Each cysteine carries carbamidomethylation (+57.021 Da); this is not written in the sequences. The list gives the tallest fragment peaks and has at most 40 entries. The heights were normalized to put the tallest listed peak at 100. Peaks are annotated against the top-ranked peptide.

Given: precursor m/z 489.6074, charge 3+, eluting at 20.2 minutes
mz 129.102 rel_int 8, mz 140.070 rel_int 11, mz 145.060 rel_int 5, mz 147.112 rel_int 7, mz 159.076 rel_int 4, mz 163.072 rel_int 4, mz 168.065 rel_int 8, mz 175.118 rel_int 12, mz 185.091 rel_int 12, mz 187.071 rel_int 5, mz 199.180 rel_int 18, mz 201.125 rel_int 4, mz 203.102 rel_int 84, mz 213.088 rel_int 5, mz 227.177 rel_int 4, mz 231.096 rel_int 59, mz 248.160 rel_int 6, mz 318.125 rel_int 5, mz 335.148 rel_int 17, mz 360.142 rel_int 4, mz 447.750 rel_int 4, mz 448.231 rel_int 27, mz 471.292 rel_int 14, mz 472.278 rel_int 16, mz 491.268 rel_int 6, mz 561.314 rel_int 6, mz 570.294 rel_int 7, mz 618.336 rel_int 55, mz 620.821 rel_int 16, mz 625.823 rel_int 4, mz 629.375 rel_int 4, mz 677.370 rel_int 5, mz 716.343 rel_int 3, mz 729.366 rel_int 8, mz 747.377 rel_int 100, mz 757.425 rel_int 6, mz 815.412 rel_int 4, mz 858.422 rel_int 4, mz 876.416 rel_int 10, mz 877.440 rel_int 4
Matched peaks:
y1 +R: 175.118
y5: 629.375
y6 +Q: 757.425
y7(2+) +H: 447.750
y8(2+) +S: 491.268
y10(2+) +SA: 570.294
y11(2+) +T: 620.821
y12(2+) +L: 677.370
b2 +LL: 227.177
a2: 199.180
Candidates, best first:
1) LLTSASHQQVLNR [very likely, 90%]
Mods: none
Organism: Caenorhabditis elegans
Observed mass: 1465.800 Da

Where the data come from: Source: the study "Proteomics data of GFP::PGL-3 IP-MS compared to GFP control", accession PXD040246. The sample comes from Caenorhabditis elegans. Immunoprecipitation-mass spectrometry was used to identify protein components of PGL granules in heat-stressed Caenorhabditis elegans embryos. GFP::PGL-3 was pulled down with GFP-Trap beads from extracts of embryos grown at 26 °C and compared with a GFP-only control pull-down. Experimental condition: material: embryos; treatment: heat stress (26 °C); extract: GFP-Trap immunoprecipitation. Digest: trypsin. The measurements used Orbitrap Exploris 480 as the mass spectrometer and HCD for fragmentation.